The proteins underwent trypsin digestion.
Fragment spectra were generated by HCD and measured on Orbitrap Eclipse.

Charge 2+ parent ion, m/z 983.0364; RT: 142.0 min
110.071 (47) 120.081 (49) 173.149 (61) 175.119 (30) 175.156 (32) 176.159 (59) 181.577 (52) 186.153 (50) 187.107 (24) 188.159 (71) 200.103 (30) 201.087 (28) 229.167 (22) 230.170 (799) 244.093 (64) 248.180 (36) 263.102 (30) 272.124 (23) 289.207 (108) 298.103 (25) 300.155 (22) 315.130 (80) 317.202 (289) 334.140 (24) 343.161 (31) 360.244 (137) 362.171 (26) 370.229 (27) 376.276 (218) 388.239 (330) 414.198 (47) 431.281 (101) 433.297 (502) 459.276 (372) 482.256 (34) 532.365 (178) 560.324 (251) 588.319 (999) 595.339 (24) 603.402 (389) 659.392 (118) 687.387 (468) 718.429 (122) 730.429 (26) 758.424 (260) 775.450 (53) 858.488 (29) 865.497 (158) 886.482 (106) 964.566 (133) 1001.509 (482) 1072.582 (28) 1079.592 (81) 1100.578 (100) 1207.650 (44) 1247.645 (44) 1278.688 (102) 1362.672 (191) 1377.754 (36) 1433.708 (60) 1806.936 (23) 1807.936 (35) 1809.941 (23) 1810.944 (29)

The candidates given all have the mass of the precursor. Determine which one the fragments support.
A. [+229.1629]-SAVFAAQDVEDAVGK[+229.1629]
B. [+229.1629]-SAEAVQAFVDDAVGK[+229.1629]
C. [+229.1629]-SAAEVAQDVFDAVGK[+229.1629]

Answer: C, [+229.1629]-SAAEVAQDVFDAVGK[+229.1629].

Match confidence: 99%
Fragment matches: 120.081 is immonium F, 200.103 is int(AQ), 201.087 is int(AE), 230.170 is tag ion, 244.093 is int(QD), 263.102 is int(FD), 272.124 is int(AAE), 289.207 is a1+, 300.155 is int(AEV), 315.130 is int(AQD), 317.202 is b1+, 334.140 is int(FDA), 343.161 is int(QDV), 360.244 is a2+, 362.171 is int(DVF), 370.229 is b2-H2O+, 376.276 is y1+, 388.239 is b2+, 414.198 is int(VAQD), 431.281 is a3+, 433.297 is y2+, 459.276 is b3+, 532.365 is y3+, 560.324 is a4+, 588.319 is b4+, 603.402 is y4+, 659.392 is a5+, 687.387 is b5+, 718.429 is y5+, 730.429 is a6+, 758.424 is b6+, 858.488 is a7+, 865.497 is y6+, 886.482 is b7+, 964.566 is y7+, 1001.509 is b8+, 1072.582 is a9+, 1079.592 is y8+, 1100.578 is b9+, 1207.650 is y9+, 1247.645 is b10+, 1278.688 is y10+, 1362.672 is b11+, 1377.754 is y11+, 1433.708 is b12+